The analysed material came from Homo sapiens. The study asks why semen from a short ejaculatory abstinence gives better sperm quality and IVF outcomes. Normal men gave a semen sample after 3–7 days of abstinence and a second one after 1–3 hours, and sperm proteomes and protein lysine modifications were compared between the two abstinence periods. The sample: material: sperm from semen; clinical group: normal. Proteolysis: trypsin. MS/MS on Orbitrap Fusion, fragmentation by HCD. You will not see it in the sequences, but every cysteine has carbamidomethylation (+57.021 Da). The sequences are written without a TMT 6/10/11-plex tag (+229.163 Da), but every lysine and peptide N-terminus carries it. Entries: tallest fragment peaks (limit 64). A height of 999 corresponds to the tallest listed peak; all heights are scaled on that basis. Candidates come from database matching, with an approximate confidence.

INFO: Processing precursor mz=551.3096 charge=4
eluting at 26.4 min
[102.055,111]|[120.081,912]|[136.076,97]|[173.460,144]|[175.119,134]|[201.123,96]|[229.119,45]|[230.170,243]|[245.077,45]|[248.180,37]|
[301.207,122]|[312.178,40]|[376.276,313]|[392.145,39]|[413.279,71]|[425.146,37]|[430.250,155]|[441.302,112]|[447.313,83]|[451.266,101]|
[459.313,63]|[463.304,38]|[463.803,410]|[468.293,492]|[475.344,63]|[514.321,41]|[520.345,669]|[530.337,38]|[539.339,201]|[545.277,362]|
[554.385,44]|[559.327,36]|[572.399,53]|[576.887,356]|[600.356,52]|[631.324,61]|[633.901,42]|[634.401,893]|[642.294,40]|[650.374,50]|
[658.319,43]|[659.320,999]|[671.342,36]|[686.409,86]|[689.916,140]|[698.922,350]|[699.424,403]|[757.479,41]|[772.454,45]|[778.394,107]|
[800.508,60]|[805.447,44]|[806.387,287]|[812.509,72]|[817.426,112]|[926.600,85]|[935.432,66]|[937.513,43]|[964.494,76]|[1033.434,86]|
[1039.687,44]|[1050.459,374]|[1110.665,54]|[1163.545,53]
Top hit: AEDNFEDIITKPPVR
Conf.: 0.99
Mods: only the fixed ones
Precursor error: -0.2 ppm
Intensity explained: 81%
Backbone bonds with an ion: 12 of 14
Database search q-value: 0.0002
Protein's organism: Homo sapiens
Measured neutral mass: 2201.209 Da
Order not fixed by the main ion series: P12-V14
Matched peaks: 102.055 = immonium E, 120.081 = immonium F, 175.119 = y1, 201.123 = DI-CO internal, 229.119 = DI internal, 230.170 = whole tag, 245.077 = ED internal, 301.207 = b1, 392.145 = FED internal, 413.279 = y5²⁺, 430.250 = b2, 441.302 = TK-H2O internal, 451.266 = y4-NH3, 459.313 = TK internal, 463.803 = y6²⁺, 468.293 = y4, 520.345 = y7²⁺, 545.277 = b3, 554.385 = ITK-H2O internal, 572.399 = ITK internal, 576.887 = y8²⁺, 631.324 = a4, 634.401 = y9²⁺, 642.294 = b4-NH3, 659.320 = b4, 689.916 = y10-H2O²⁺, 698.922 = y10²⁺, 699.424 = y10²⁺ 13C, 772.454 = y11²⁺, 778.394 = a5, 806.387 = b5, 926.600 = y6, 935.432 = b6, 1033.434 = b7-NH3, 1039.687 = y7, 1050.459 = b7, 1163.545 = b8